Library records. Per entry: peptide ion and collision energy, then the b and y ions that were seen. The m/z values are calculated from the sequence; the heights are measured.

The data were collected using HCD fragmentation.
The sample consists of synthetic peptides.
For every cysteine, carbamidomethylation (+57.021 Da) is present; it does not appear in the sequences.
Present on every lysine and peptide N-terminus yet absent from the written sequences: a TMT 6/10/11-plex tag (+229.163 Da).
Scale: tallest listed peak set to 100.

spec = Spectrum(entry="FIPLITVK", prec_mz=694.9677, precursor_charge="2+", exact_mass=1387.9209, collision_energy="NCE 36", mz_array=[376.276,377.239,450.310,475.344,490.323,576.392,587.375,689.476,700.460,802.560,813.544,899.613,914.591,1012.697,1013.660], intensity_array=[22.0,77.0,3.0,10.0,76.0,25.0,2.0,14.0,10.0,5.0,10.0,100.0,5.0,12.0,5.0], annotation=["y(1)","b(1)","y(6)++","y(2)","b(2)","y(3)","b(3)","y(4)","b(4)","y(5)","b(5)","y(6)","b(6)","y(7)","b(7)"])

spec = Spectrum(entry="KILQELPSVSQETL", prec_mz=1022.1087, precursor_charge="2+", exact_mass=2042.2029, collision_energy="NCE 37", mz_array=[132.102,233.150,362.192,587.428,640.921,684.437,700.512,733.971,777.487,813.596,841.516,860.436,941.655,1070.697,1183.781,1367.866], intensity_array=[19.4,25.8,3.2,74.2,22.6,54.8,35.5,6.5,9.7,29.0,3.2,6.5,35.5,100.0,61.3,6.5], annotation=["y(1)","y(2)","y(3)","b(1)","b(7)++","b(8)++","b(2)","b(9)++","b(10)++","b(3)","b(11)++","y(8)","b(4)","b(5)","b(6)","b(8)"])

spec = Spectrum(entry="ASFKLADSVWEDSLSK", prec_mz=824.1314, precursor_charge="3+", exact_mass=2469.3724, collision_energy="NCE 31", mz_array=[301.207,376.276,388.239,446.786,463.308,503.328,535.308,538.847,547.290,576.392,596.361,639.877,663.424,689.411,778.451,782.450,846.972,892.566,904.485,907.493,948.001,968.543,1004.543,1042.077,1048.059,1076.687,1085.593,1093.573,1191.714,1192.641,1278.746,1279.673,1377.814,1394.700,1465.737,1578.821], intensity_array=[6.0,14.0,2.0,5.0,29.0,8.0,2.0,12.0,2.0,10.0,100.0,27.0,35.0,53.0,26.0,23.0,30.0,1.0,44.0,25.0,17.0,2.0,10.0,2.0,7.0,1.0,8.0,33.0,4.0,5.0,3.0,30.0,4.0,4.0,3.0,1.0], annotation=["b(1)","y(1)","b(2)","b(4)++","y(2)","b(5)++","b(3)","b(6)++","y(7)++","y(3)","b(7)++","b(8)++","y(4)","b(9)++","y(5)","b(10)++","b(11)++","b(4)","b(12)++","y(6)","b(13)++","y(13)++","b(14)++","y(14)++","b(15)++","b(6)","y(15)++","y(7)","b(7)","y(8)","b(8)","y(9)","b(9)","y(10)","y(11)","y(12)"])

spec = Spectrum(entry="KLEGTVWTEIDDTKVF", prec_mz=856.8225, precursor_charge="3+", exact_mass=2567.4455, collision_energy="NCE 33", mz_array=[166.086,265.155,294.218,350.760,415.281,443.792,494.316,543.850,587.428,622.413,636.889,687.413,700.512,723.460,751.935,808.477,829.555,838.487,865.990,886.576,923.504,953.514,974.027,987.624,1066.598,1086.692,1195.641,1272.772,1296.688,1482.768,1502.862], intensity_array=[2.0,3.0,5.0,5.0,22.0,8.0,66.0,100.0,8.0,15.0,48.0,29.0,3.0,36.0,52.0,13.0,5.0,28.0,8.0,4.0,7.0,43.0,2.0,13.0,23.0,19.0,15.0,4.0,17.0,6.0,2.0], annotation=["y(1)","y(2)","b(1)++","b(2)++","b(3)++","b(4)++","b(5)++","b(6)++","b(1)","y(3)","b(7)++","b(8)++","b(2)","y(4)","b(9)++","b(10)++","b(3)","y(5)","b(11)++","b(4)","b(12)++","y(6)","b(13)++","b(5)","y(7)","b(6)","y(8)","b(7)","y(9)","y(10)","b(9)"])

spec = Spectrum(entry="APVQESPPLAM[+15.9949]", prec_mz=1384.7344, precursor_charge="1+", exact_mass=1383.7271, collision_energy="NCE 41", mz_array=[166.053,237.090,301.207,350.174,398.260,447.227,497.328,544.280,625.387,754.430,841.462,938.514], intensity_array=[5.0,10.0,100.0,1.0,29.0,10.0,39.0,14.0,50.0,47.0,20.0,2.0], annotation=["y(1)","y(2)","b(1)","y(3)","b(2)","y(4)","b(3)","y(5)","b(4)","b(5)","b(6)","b(7)"])

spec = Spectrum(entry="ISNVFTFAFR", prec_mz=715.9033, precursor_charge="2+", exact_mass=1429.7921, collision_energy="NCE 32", mz_array=[175.119,343.254,544.329,643.398,788.409,790.466,891.514,1001.520,1038.582,1088.552,1109.619,1256.688], intensity_array=[50.0,50.0,16.7,33.3,16.7,33.3,33.3,16.7,16.7,100.0,33.3,16.7], annotation=["y(1)","b(1)","b(3)","b(4)","y(6)","b(5)","b(6)","y(8)","b(7)","y(9)","b(8)","b(9)"])

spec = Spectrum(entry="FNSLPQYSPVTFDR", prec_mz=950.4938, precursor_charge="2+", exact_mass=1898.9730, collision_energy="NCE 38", mz_array=[175.119,290.146,377.239,437.214,491.282,538.262,578.314,637.330,691.398,734.383,821.415,984.479,1079.572,1166.604,1209.590,1322.674,1409.706,1523.749,1725.869], intensity_array=[68.0,6.0,31.0,5.0,42.0,8.0,100.0,4.0,76.0,19.0,12.0,14.0,9.0,9.0,80.0,10.0,8.0,7.0,4.0], annotation=["y(1)","y(2)","b(1)","y(3)","b(2)","y(4)","b(3)","y(5)","b(4)","y(6)","y(7)","y(8)","b(7)","b(8)","y(10)","y(11)","y(12)","y(13)","b(13)"])

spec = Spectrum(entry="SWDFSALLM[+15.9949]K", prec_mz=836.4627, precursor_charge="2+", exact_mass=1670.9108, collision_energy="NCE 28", mz_array=[317.202,376.276,503.282,523.311,618.308,636.395,749.479,765.377,820.516,852.409,907.548,923.446,1036.530,1054.617,1149.614,1169.644,1296.650,1355.723], intensity_array=[31.0,32.0,17.0,22.0,100.0,17.0,13.0,18.0,7.0,12.0,8.0,12.0,14.0,36.0,10.0,5.0,4.0,4.0], annotation=["b(1)","y(1)","b(2)","y(2)","b(3)","y(3)","y(4)","b(4)","y(5)","b(5)","y(6)","b(6)","b(7)","y(7)","b(8)","y(8)","b(9)","y(9)"])

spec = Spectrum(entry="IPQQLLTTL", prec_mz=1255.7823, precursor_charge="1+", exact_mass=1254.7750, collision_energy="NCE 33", mz_array=[233.150,343.254,440.307,568.366,688.424,696.424,809.508,816.483,913.535,922.592,1023.640,1124.688], intensity_array=[1.0,100.0,6.0,17.0,3.0,48.0,51.0,1.0,25.0,42.0,21.0,8.0], annotation=["y(2)","b(1)","b(2)","b(3)","y(6)","b(4)","b(5)","y(7)","y(8)","b(6)","b(7)","b(8)"])